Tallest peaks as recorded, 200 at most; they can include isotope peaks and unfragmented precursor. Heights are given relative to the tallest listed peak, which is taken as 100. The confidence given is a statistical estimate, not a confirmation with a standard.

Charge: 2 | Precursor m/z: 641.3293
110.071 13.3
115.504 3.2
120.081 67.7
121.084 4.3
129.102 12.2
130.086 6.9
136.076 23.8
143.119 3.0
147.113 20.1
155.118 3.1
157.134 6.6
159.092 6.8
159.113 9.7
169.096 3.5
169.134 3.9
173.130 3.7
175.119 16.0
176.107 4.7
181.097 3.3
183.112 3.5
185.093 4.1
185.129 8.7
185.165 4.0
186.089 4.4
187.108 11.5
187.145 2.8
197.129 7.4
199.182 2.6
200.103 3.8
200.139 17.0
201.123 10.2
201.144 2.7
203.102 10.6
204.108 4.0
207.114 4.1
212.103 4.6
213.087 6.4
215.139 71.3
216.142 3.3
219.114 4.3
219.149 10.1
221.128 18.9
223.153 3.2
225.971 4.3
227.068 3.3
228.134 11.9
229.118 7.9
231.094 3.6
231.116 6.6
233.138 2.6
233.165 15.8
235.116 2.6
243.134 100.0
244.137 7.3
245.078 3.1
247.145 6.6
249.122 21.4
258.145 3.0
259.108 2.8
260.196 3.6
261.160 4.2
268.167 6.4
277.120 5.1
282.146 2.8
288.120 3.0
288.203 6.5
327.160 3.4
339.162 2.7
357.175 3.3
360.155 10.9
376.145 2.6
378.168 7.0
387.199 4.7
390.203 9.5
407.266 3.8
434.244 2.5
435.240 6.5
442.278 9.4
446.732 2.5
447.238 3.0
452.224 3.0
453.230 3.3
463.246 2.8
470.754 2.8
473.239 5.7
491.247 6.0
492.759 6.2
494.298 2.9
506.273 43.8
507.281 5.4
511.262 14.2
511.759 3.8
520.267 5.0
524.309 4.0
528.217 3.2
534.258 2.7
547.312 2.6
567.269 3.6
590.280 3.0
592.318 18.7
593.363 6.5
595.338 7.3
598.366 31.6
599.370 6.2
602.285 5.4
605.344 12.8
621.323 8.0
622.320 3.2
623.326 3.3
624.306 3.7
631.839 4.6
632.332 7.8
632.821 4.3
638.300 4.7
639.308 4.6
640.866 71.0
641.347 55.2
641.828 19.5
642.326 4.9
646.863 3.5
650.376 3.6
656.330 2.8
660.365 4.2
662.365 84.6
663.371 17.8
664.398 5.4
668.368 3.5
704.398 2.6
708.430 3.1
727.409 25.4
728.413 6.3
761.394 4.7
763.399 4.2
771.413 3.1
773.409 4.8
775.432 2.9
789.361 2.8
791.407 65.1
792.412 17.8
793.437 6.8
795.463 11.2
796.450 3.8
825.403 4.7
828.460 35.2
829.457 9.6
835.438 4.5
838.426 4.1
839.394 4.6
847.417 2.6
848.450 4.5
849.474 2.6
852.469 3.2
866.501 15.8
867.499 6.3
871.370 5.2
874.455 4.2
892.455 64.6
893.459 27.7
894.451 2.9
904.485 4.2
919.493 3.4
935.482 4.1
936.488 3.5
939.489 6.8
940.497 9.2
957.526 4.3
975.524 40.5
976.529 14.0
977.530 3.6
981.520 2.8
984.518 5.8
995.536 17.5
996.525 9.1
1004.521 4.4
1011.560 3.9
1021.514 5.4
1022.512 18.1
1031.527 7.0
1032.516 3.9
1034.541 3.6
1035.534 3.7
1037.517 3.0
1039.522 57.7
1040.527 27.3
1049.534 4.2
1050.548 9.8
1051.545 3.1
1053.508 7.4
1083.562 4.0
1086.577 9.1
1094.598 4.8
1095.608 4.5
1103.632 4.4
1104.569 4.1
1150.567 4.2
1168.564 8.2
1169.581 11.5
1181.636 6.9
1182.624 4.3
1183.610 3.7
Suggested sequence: LEFTEGVAM(+15.99)LR
Conf.: 99%
Next best: none close
Monoisotopic mass: 1280.6435 Da | Backbone bonds with an ion: 10 of 10 | Neutral mass: 1280.644 Da
Peak annotations: y1 (175.119); y2 (288.203); y3 (435.240); y4 (506.273); y5 (605.344); y6 (662.365); y7 (791.407); y8 (892.455); y8^2 (446.732); y9 (1039.522); y9^2 (520.267); y10 (1168.564); b2 (243.134); b3 (390.203); b4 (491.247); b8 (847.417); y4-CH4SO (442.278); y6-CH4SO (598.366); y7-CH4SO (727.409); y7-H2O^2 (387.199); y8-CH4SO (828.460); y8-H2O (874.455); y9-CH4SO (975.524); y9-H2O (1021.514); y9-H2O^2 (511.262); y10-CH4SO (1104.569); y10-H2O (1150.567); b4-H2O (473.239); b5-H2O (602.285); a2 (215.139); precursor-NH3^2 (632.821); int FT-CO (221.128); int GVA (228.134); int FT (249.122); int EF-H2O (259.108); int EF (277.120); int TEG (288.120); int EGVA (357.175); int EFT-H2O (360.155); int EFT (378.168); Imm-F (120.081); Imm-F+i (121.084); a2+i (216.142); b2+i (244.137); y6-CH4SO+i (599.370); y6+i (663.371); y7-CH4SO+i (728.413); y7+i (792.412); y8-CH4SO+i (829.457); y8+i (893.459); y9-CH4SO+i (976.529); y9-CH4SO+2i (977.530); y9+i (1040.527)

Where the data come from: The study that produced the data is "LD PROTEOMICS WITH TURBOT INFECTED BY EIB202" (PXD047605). Sample origin: Scophthalmus maximus. Experimental condition: material: liver lipid droplets; time: 48 hours post-injection; treatment: PBS injection (control). Protein digestion was performed with trypsin. Fragmentation by HCD; spectra measured on Q Exactive HF.